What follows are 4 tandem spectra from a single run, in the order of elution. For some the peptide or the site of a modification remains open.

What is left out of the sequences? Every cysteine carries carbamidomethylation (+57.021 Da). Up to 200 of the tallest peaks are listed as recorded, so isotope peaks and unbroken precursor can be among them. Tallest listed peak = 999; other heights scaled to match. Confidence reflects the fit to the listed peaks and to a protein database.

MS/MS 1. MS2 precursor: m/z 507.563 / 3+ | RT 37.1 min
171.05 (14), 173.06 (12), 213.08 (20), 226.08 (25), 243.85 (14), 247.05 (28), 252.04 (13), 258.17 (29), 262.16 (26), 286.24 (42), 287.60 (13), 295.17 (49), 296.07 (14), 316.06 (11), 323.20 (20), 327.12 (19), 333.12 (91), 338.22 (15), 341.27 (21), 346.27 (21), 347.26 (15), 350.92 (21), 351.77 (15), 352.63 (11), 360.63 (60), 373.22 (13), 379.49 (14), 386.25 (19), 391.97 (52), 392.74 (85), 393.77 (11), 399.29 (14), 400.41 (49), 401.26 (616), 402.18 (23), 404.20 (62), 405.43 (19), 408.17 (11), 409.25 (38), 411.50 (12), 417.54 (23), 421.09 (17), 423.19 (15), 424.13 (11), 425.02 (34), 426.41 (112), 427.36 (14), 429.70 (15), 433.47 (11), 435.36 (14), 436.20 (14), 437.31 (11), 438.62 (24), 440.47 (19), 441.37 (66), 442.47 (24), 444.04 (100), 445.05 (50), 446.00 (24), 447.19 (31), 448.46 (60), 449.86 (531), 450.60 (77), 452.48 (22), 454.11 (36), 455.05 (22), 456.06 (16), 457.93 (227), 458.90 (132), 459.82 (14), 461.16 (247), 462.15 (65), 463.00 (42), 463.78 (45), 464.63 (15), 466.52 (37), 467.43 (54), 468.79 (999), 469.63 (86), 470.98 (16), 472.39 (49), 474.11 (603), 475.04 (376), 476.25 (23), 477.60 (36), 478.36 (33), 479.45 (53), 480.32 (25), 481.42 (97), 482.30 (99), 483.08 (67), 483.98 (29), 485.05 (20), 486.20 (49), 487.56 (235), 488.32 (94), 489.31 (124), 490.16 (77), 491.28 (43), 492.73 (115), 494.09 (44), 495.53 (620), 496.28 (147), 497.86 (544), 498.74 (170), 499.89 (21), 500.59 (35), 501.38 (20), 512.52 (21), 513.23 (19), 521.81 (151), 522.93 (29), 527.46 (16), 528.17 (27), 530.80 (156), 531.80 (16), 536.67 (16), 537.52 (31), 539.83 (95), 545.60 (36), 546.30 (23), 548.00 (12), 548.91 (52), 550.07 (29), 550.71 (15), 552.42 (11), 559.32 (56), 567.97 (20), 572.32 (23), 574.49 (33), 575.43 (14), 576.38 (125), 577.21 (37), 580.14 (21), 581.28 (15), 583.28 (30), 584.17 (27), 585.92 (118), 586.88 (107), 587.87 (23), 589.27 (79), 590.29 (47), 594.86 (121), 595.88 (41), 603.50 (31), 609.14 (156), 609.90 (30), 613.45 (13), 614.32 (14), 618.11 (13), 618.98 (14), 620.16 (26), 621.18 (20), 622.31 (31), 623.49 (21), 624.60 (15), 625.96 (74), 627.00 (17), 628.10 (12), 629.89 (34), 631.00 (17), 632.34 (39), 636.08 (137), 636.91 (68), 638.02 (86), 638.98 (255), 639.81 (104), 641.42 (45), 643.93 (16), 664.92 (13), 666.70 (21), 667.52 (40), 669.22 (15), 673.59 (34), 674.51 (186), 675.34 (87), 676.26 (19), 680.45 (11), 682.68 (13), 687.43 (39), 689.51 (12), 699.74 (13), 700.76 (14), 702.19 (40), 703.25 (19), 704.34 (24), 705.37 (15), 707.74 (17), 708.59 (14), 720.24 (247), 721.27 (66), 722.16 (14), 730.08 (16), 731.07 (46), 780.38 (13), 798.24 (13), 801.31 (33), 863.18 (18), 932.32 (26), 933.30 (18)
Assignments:
| m/z | ion |
|---|---|
| 262.16 | y2 |
| 333.12 | y3 |
| 404.20 | y4 |
| 461.16 | y5 |
| 589.27 | y6 |
| 704.34 | y7 |
| 801.31 | y8 |
| 401.26 | y8++ |
| 258.17 | b2 |
| 425.02 | b3 |
| 720.24 | b6 |
| 932.32 | b8 |
| 530.80 | b9++ |
| 594.86 | b11++ |
| 539.83 | y11-H2O++ |
| 585.92 | b11-H2O++ |
| 462.15 | y5 isotope |
| 721.27 | b6 isotope |
| 933.30 | b8 isotope |
Call: KES[+79.9663]PPTPDQGAASR
Assignment confidence: confident
Molecular formula: C59H98N19O26P; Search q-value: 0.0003

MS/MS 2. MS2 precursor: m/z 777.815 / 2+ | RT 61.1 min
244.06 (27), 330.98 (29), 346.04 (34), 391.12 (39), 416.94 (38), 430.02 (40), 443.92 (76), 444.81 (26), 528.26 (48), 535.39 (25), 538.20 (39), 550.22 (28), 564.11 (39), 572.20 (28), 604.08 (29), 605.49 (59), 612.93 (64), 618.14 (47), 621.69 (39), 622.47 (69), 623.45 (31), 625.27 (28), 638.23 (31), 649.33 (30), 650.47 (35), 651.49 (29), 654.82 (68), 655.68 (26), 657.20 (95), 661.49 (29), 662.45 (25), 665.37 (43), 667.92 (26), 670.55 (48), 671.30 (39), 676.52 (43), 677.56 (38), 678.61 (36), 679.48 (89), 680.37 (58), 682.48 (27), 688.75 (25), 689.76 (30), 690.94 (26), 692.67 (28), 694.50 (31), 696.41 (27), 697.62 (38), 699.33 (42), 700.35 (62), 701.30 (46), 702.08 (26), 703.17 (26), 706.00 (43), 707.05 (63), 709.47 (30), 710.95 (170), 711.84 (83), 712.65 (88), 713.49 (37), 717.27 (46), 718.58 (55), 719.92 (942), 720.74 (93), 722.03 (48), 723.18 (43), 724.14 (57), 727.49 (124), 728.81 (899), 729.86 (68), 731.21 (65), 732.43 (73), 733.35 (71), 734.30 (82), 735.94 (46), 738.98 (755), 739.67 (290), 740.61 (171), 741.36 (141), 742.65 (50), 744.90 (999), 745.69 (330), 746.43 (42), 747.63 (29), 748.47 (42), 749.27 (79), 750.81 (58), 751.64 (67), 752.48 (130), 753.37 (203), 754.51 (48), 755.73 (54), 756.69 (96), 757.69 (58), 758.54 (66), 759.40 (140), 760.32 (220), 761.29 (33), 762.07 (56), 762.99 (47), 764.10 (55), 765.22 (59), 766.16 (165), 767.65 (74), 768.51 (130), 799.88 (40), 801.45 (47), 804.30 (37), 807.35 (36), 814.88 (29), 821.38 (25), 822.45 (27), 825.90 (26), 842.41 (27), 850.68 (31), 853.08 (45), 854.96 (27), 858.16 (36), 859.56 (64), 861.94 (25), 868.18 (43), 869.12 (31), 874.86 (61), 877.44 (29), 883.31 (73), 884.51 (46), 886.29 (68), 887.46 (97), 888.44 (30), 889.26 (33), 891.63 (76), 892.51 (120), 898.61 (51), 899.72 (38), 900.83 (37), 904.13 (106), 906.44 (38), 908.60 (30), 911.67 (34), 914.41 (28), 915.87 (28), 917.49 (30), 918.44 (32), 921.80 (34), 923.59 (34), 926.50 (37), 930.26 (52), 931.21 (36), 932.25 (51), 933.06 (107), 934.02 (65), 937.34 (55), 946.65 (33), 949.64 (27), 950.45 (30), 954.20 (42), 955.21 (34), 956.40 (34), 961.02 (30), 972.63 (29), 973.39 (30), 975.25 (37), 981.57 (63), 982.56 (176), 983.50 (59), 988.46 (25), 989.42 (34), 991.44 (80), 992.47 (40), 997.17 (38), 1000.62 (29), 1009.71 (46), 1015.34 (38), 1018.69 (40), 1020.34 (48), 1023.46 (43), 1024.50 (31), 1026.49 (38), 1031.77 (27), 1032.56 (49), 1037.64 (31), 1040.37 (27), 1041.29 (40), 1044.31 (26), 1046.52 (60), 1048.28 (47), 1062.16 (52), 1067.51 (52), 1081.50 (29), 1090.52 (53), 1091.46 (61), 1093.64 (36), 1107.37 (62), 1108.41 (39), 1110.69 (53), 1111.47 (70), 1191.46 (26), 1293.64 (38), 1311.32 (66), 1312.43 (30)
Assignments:
| m/z | ion |
|---|---|
| 391.12 | y3 |
| 538.20 | y4 |
| 625.27 | y5 |
| 930.26 | b8 |
| 717.27 | b7-H3PO4 |
| 728.81 | precursor-H3PO4++ |
| 931.21 | b8 isotope |
Call: CTSVSS[+79.9663]LDSFESR
Assignment confidence: possible
Competing matches: CTSVS[+79.9663]SLDSFESR (unlikely); CTSVSSLDSFES[+79.9663]R (unlikely); CTS[+79.9663]VSSLDSFESR (unlikely)
The peaks do not settle the modification site.

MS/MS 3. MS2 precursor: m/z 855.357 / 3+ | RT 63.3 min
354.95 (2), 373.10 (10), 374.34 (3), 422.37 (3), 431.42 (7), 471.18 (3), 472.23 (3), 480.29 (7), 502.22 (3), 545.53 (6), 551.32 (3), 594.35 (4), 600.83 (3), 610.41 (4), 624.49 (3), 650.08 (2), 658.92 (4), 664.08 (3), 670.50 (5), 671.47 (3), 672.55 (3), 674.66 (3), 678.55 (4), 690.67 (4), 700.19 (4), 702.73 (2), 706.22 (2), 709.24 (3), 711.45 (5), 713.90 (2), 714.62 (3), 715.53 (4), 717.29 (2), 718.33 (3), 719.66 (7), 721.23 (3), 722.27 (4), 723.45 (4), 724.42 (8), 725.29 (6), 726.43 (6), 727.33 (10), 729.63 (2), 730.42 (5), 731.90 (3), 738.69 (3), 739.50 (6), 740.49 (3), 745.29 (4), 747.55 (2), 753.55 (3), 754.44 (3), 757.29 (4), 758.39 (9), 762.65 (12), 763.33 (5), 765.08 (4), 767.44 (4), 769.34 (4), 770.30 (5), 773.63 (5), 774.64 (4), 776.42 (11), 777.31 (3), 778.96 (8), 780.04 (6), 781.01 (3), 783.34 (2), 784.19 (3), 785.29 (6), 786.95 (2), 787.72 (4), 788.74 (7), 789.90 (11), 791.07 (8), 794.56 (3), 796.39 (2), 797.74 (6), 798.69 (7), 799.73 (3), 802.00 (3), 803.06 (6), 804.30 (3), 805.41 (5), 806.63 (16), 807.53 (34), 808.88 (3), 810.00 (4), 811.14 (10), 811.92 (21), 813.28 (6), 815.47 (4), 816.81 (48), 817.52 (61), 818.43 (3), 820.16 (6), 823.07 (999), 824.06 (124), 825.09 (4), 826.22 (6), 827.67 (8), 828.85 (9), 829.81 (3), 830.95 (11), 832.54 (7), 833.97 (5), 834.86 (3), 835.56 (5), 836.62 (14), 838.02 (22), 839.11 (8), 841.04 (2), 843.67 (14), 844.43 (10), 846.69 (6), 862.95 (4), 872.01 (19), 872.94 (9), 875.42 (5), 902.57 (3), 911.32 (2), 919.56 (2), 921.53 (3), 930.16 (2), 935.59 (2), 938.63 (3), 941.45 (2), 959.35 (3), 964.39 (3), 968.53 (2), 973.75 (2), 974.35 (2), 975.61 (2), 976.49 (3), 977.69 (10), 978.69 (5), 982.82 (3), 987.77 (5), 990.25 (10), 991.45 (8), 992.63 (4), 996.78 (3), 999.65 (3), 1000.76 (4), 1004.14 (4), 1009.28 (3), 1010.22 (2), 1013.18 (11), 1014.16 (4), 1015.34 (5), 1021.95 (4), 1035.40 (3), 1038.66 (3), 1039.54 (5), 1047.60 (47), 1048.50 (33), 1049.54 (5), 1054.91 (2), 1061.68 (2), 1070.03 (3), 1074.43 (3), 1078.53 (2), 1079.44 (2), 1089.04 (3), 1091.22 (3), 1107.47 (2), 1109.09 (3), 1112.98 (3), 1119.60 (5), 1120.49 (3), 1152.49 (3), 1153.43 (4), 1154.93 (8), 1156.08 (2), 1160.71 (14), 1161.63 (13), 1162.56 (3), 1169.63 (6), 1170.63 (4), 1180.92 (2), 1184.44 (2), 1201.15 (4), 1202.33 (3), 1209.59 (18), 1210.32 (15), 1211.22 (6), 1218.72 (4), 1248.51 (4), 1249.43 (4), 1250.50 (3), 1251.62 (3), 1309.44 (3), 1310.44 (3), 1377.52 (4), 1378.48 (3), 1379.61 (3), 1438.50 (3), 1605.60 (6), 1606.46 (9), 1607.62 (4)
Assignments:
| m/z | ion |
|---|---|
| 1047.60 | b18-H3PO4++ |
| 823.07 | precursor-H3PO4+++ |
Call: [+42.0106]-SSLREEMDEEELDHPNAS[+79.9663]PEK
Assignment confidence: probable
Molecular formula: C101H159N28O46PS; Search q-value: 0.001

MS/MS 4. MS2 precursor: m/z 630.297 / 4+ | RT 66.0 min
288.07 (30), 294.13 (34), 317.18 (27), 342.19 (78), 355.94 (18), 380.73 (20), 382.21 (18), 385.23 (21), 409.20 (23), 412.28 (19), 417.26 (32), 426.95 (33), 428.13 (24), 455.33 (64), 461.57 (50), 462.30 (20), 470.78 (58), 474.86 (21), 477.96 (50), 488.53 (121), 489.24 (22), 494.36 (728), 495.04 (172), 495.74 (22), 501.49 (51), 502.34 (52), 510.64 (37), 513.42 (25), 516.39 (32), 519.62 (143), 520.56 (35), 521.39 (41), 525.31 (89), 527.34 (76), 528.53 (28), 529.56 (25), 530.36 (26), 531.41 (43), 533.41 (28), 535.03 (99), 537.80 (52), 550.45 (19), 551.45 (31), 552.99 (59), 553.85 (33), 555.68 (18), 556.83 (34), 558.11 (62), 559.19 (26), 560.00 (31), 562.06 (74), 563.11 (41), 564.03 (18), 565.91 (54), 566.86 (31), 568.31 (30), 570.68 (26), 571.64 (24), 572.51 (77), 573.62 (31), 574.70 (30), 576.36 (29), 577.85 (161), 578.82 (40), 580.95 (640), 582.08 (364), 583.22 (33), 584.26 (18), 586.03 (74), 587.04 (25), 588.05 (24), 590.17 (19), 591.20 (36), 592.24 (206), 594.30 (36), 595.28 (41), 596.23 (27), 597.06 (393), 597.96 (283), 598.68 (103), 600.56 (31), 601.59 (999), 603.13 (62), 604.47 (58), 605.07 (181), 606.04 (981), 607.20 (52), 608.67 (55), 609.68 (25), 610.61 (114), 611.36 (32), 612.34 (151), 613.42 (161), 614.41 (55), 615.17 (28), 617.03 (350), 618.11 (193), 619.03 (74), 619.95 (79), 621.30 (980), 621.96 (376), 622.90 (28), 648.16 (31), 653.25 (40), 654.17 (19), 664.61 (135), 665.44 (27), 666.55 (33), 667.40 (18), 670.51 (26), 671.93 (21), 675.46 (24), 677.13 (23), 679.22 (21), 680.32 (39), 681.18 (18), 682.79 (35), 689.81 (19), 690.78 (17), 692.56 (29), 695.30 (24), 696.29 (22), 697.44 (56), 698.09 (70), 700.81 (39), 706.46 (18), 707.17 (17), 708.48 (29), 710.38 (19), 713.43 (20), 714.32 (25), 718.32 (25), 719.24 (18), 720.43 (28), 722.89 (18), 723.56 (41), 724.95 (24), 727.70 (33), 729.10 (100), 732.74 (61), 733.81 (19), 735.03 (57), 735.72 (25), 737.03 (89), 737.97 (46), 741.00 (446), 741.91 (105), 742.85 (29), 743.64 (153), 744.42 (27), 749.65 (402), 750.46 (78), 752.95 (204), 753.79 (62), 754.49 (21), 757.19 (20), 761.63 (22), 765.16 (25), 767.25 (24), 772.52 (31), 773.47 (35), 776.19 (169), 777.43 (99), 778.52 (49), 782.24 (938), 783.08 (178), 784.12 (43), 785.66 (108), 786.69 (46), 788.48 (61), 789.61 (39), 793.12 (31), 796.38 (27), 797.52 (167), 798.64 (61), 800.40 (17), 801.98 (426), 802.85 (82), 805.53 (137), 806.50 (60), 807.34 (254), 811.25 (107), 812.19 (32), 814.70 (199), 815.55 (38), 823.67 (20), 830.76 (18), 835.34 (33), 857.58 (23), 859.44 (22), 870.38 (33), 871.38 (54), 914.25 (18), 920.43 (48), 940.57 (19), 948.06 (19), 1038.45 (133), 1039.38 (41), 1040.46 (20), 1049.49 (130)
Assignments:
| m/z | ion |
|---|---|
| 317.18 | y3 |
| 718.32 | y7 |
| 577.85 | y11++ |
| 741.00 | y14++ |
| 494.36 | y14+++ |
| 805.53 | y15++ |
| 580.95 | y16+++ |
| 664.61 | y18+++ |
| 1038.45 | b9 |
| 811.25 | b8-H3PO4 |
| 519.62 | b9++ or b10-H3PO4++ |
| 606.04 | precursor-H3PO4++++ |
| 812.19 | b8-H3PO4 isotope |
| 1039.38 | b9 isotope |
Call: S[+79.9663]SSSVHLMEPQTTVVHNATDGIK
Assignment confidence: unlikely
Competing matches: SS[+79.9663]SSVHLMEPQTTVVHNATDGIK (unlikely); SSS[+79.9663]SVHLMEPQTTVVHNATDGIK (unlikely); SSSS[+79.9663]VHLMEPQTTVVHNATDGIK (unlikely)
The peaks do not settle the modification site.

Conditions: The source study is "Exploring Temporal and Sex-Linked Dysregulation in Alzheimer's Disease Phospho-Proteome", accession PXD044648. organism=Mus musculus. Global hippocampal phosphoproteome profiling of the 5XFAD familial Alzheimer's disease mouse model versus wild-type mice across three ages (three, six and nine months) with equal numbers of males and females. These runs belong to the nine-month time point. Sample conditions: material: hippocampus; time: 9 months of age; extract: TiO2-enriched phosphopeptides. Digestion of the proteins employed trypsin. The measurements used LTQ Orbitrap Elite as the mass spectrometer and CID for fragmentation. Fragments were measured at unit resolution, so match them within 0.5 m/z.